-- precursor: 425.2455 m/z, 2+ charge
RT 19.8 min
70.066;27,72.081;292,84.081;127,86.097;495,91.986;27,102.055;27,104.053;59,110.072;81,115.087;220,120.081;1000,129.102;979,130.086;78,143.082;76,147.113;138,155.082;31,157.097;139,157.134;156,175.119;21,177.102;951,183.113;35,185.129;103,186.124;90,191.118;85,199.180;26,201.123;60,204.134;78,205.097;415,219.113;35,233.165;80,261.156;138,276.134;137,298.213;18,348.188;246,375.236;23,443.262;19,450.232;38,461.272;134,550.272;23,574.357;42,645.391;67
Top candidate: GFAIISGGK - very strong, 99%
PTMs: none; Formula: C39H64N10O11; Theoretical neutral mass: 848.4756 Da; Share of listed intensity explained: 83%; Cleavages seen: 7 of 8; Order not fixed by the main ion series: G1-F2
Fragment annotation: {"immonium F": 120.081, "y1-H2O": 129.102, "a2": 177.102, "immonium L/I": 86.097, "b2": 205.097, "y4": 348.188, "internal AI-CO": 157.134, "y1": 147.113, "y3": 261.156, "b3": 276.134, "y5": 461.272, "immonium K-NH3": 84.081, "internal AI": 185.129, "y2-H2O": 186.124, "internal FA-CO": 191.118, "y1-NH3": 130.086, "y2": 204.134, "y7": 645.391, "internal IS": 201.123, "y6": 574.357, "internal FA": 219.113, "internal IS-H2O": 183.113, "y5-H2O": 443.262, "internal AII": 298.213}

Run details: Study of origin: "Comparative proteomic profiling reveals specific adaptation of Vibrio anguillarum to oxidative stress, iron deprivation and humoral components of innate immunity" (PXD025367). The sample was sourced from Vibrio anguillarum. The protein sample was treated with trypsin for digestion. MS/MS on Q Exactive, fragmentation by HCD.